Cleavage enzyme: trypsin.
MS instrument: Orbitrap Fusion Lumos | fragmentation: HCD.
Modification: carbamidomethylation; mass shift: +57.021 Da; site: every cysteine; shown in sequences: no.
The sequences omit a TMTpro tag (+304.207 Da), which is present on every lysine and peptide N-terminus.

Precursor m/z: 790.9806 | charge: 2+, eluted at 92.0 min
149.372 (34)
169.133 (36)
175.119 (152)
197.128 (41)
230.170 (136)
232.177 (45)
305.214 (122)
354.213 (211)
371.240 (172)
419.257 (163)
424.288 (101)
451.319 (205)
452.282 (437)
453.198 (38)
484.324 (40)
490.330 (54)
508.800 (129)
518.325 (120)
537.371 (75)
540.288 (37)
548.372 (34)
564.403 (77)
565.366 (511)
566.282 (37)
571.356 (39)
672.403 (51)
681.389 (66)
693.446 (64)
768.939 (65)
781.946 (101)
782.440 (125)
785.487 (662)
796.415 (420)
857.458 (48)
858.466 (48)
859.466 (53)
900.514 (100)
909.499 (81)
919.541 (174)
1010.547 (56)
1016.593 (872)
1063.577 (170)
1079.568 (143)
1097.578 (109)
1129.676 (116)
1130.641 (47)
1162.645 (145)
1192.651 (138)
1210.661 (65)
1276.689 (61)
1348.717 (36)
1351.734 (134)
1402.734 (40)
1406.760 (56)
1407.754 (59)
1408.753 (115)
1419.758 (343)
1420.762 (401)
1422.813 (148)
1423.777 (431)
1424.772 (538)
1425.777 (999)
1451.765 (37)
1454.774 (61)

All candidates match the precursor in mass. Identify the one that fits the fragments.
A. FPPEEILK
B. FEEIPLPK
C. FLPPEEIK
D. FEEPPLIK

It is C, FLPPEEIK.

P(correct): 0.99
Explained peaks: 305.214: tag ion; 424.288: a1; 451.319: y1; 452.282: b1; 453.198: internal PPEE; 508.800: y6 2+; 537.371: a2; 564.403: y2; 565.366: b2; 566.282: internal PPEEI; 693.446: y3; 919.541: y5; 1016.593: y6; 1129.676: y7; 1130.641: b7